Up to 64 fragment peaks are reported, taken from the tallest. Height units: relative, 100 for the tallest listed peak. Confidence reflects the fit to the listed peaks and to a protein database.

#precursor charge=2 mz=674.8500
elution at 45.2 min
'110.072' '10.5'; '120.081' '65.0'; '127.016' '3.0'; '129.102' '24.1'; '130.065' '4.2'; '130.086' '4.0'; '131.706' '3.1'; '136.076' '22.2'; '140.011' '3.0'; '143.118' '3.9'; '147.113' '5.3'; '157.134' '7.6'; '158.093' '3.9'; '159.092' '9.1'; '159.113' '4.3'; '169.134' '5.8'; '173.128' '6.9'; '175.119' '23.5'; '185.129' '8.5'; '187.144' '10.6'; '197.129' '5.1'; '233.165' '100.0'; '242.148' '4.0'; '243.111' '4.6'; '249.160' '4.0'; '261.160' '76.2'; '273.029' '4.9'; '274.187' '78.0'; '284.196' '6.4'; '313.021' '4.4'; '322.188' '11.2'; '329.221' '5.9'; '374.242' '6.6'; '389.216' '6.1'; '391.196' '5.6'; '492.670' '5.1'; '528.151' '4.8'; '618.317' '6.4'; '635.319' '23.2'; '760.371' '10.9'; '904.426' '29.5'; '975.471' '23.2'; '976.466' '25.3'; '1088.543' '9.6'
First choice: FLIAGSWANDVR, 90%
PTMs: none
Theoretical neutral mass: 1347.6935 Da
Share of listed intensity explained: 71%
Neutral mass: 1347.685 Da
Order not shown by the fragments: F1-L2, G5-S6, W7-N9
Fragment ions:
m/z 120.081: immonium F
m/z 157.134: internal IA-CO
m/z 158.093: y1-NH3
m/z 159.092: immonium W
m/z 175.119: y1
m/z 185.129: internal IA
m/z 233.165: a2
m/z 242.148: internal IAG
m/z 261.160: b2
m/z 274.187: y2
m/z 374.242: b3
m/z 389.216: y3
m/z 760.371: y6
m/z 904.426: y8
m/z 975.471: y9
m/z 976.466: y9 M+1
m/z 1088.543: y10

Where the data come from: organism=Homo sapiens. Frag. method: HCD.